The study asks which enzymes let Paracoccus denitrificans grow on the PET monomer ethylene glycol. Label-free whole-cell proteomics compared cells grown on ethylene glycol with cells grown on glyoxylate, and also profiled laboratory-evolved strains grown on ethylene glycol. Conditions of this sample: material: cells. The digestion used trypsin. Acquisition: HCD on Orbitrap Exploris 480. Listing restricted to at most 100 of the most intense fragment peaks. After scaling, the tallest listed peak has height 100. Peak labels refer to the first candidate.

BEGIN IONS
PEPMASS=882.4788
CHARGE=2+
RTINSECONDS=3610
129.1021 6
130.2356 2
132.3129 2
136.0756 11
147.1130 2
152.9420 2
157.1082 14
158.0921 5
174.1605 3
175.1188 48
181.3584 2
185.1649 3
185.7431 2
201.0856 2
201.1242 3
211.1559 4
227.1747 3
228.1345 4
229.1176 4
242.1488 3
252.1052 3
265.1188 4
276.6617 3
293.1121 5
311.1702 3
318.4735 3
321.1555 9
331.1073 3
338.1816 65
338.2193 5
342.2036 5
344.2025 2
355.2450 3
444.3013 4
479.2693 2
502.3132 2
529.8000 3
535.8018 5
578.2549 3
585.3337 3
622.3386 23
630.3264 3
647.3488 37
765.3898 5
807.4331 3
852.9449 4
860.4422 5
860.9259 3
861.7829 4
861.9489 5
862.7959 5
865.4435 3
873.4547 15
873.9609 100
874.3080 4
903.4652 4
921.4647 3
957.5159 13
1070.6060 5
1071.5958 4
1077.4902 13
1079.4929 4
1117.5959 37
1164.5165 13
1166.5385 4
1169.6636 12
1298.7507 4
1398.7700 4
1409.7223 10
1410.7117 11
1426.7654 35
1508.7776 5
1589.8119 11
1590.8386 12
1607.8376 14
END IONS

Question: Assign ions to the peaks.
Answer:
- y1, 175.1188
- y2, 338.1816
- y6, 807.4331
- y7, 921.4647
- y9, 1117.5959
- y12, 1508.7776
- y13, 1607.8376
- b3, 355.2450
- b5, 647.3488
- b8, 957.5159
- b9, 1070.6060
- b9^2, 535.8018
- b10, 1169.6636
- b10^2, 585.3337
- b12, 1426.7654
- b13, 1589.8119
- y1-H2O, 157.1082
- y1-NH3, 158.0921
- y2-NH3, 321.1555
- y4-NH3, 578.2549
- y7-H2O, 903.4652
- b3-NH3, 338.2193
- b5-NH3, 630.3264
- a12, 1398.7700
- precursor-NH3^2, 873.9609
- int(NL), 228.1345
- int(YE-CO), 265.1188
- int(YE), 293.1121
- int(PVN), 311.1702
- imm. Y, 136.0756

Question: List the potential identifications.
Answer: RVVYEPVNLVQEYR, 0.99

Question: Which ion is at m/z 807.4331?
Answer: m/z 807.4331: y6, the last 6 residues (LVQEYR), charge 1+.

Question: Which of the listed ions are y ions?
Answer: y1, y2, y6, y7, y9, y12 and y13.

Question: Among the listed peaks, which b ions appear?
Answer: b3, b5, b8, b9, b10, b12 and b13.

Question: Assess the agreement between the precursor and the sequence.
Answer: The m/z calculates to 882.4756, so the error is +3.6 ppm.